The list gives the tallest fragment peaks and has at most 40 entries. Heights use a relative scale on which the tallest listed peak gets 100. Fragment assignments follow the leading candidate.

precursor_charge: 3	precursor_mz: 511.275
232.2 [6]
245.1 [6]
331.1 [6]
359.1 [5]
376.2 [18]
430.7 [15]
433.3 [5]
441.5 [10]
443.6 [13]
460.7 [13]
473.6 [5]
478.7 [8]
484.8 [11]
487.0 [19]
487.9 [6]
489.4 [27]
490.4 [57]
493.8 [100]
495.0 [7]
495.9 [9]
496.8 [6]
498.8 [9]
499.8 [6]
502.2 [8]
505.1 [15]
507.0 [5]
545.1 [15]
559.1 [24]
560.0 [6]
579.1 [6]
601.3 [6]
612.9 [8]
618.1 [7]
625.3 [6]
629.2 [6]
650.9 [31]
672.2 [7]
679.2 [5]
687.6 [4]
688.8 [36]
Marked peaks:
  232.2 y2 +GR
  331.1 y3 +V
  559.1 y5 +DL
  430.7 b5^2
  545.1 b7^2 +ID
  650.9 b9^2 +LV
  560.0 y5+i
Likeliest peptide: [TMT6plex]-VQENC[Carbamidomethyl]IDLVGR (confidence 90%)
Elemental formula: C61[13C]4H111N18[15N]O21S; Explained intensity: 18%; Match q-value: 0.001; Source protein: Splicing factor 3B subunit 1 (Sf3b1, Q99NB9); Protein positions: 1031-1041; Organism: Mus musculus; Measured neutral mass: 1530.803 Da; Stretches of unproven order: V1-C5, G10-R11

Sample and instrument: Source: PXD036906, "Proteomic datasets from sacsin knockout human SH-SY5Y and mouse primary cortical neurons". Organism: Mus musculus. The digestion used trypsin. Ions fragmented via CID. Low-resolution MS/MS; allow 0.5 m/z on fragment masses.